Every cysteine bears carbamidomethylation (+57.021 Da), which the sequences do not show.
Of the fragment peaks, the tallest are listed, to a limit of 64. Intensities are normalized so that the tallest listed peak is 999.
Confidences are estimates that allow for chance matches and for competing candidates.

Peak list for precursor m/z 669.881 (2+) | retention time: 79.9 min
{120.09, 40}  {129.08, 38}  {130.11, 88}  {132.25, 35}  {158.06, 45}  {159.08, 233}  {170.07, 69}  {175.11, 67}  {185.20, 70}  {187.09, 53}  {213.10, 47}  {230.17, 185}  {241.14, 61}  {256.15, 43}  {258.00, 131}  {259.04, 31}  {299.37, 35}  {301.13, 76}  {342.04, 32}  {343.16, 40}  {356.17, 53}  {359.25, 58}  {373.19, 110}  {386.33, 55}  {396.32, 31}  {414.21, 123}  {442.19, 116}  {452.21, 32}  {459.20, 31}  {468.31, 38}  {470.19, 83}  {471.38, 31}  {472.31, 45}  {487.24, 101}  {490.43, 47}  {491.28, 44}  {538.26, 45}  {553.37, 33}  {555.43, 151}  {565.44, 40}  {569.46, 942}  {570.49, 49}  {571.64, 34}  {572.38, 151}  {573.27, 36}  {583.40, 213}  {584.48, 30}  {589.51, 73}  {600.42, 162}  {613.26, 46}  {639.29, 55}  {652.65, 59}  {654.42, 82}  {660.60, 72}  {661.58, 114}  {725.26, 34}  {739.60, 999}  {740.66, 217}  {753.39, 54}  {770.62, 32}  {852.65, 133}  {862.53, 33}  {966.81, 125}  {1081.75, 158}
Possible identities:
* WADNIAVPIAIR - very high
Cleavages seen: 8 of 11
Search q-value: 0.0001
Neutral mass: 1337.747 Da
Ions assigned:
{120.09, 40}(none)  {129.08, 38}(none)  {130.11, 88}(none)  {132.25, 35}(none)  {158.06, 45}(none)  {159.08, 233}(none)  {170.07, 69}(none)  {175.11, 67}(y1)  {185.20, 70}(none)  {187.09, 53}(none)  {213.10, 47}(none)  {230.17, 185}(a2)  {241.14, 61}(none)  {256.15, 43}(none)  {258.00, 131}(none)  {259.04, 31}(none)  {299.37, 35}(none)  {301.13, 76}(none)  {342.04, 32}(none)  {343.16, 40}(none)  {356.17, 53}(none)  {359.25, 58}(y3)  {373.19, 110}(b3)  {386.33, 55}(none)  {396.32, 31}(none)  {414.21, 123}(none)  {442.19, 116}(none)  {452.21, 32}(none)  {459.20, 31}(a4)  {468.31, 38}(none)  {470.19, 83}(b4-NH3)  {471.38, 31}(b4-NH3 isotope)  {472.31, 45}(y4)  {487.24, 101}(b4)  {490.43, 47}(none)  {491.28, 44}(none)  {538.26, 45}(none)  {553.37, 33}(none)  {555.43, 151}(none)  {565.44, 40}(none)  {569.46, 942}(y5)  {570.49, 49}(y5 isotope)  {571.64, 34}(none)  {572.38, 151}(a5)  {573.27, 36}(none)  {583.40, 213}(b5-NH3)  {584.48, 30}(b5-NH3 isotope)  {589.51, 73}(none)  {600.42, 162}(b5)  {613.26, 46}(none)  {639.29, 55}(none)  {652.65, 59}(none)  {654.42, 82}(b6-NH3)  {660.60, 72}(none)  {661.58, 114}(none)  {725.26, 34}(none)  {739.60, 999}(y7)  {740.66, 217}(y7 isotope)  {753.39, 54}(b7-NH3)  {770.62, 32}(none)  {852.65, 133}(y8)  {862.53, 33}(none)  {966.81, 125}(y9)  {1081.75, 158}(y10)

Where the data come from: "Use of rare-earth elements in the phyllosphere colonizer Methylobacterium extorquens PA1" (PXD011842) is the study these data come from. Sample organism: Methylorubrum extorquens PA1. Sample details: strain: PA1; material: bacterial cells. Enzyme: trypsin. Spectra were acquired by HCD fragmentation; the instrument was Orbitrap Fusion. Expect fragment mass errors of up to 0.5 m/z.